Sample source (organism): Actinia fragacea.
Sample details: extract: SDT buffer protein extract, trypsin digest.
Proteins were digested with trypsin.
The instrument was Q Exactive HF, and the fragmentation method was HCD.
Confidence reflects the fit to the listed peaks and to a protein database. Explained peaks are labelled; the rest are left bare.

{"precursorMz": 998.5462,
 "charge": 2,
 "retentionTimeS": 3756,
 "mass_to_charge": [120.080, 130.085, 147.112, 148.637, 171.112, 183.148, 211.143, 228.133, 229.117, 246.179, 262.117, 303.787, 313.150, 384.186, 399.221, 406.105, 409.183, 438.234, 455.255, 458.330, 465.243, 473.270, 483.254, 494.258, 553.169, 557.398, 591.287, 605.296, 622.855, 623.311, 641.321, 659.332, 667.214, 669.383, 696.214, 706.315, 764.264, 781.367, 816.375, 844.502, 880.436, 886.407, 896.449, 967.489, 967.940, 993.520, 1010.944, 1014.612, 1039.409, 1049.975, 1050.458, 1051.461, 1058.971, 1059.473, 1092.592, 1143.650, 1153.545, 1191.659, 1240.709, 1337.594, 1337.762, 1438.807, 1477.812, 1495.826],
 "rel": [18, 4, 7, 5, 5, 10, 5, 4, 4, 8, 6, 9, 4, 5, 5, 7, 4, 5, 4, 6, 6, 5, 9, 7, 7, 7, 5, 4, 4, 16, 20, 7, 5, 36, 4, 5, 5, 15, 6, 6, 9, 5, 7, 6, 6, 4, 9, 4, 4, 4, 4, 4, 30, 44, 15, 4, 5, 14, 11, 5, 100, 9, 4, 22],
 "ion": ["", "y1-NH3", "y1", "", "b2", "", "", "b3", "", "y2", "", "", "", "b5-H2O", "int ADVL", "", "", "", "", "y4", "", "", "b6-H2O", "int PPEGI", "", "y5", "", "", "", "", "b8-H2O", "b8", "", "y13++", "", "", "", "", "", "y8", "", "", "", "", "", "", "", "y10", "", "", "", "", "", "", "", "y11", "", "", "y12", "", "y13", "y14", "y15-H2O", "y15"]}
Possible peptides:
  GLGSSVGTPPEGITADVLVVK - confident, 99%
Modified residues: none; Elemental formula: C88H150N22O30; Source protein: Carboxypeptidase Q (LOC116289924, A0A6P8H8F7); Residues: 139-159; Measured neutral mass: 1995.078 Da; Cleavage: one end was not made by the enzyme